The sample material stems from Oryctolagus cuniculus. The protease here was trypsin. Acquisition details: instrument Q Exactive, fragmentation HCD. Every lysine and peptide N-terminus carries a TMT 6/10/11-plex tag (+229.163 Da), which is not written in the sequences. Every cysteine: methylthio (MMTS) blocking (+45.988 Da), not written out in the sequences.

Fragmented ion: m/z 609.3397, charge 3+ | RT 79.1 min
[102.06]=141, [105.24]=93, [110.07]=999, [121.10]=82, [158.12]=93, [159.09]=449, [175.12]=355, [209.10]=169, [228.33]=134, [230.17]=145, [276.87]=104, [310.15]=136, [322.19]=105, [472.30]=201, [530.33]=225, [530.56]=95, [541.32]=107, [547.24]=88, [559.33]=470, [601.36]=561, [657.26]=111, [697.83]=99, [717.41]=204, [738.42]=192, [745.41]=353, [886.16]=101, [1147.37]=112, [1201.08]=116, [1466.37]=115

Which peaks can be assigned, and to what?
ion	m/z
y1	175.12
y4	530.33
y5	601.36
y6	738.42
b2	472.30
b3	559.33
b4	745.41
b3-H2O	541.32
a4	717.41
internal HA	209.10
internal THA	310.15
internal HAL	322.19
immonium E	102.06
immonium H	110.07
immonium W	159.09
whole tag	230.17

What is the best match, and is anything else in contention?
1) IESWLETHALLER: 99%

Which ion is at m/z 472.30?
The annotation at m/z 472.30 is b2, which stands for the first 2 residues (IE), charge 1+.

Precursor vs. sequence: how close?
Using the theoretical m/z of 609.3385, one obtains an error of +2.0 ppm.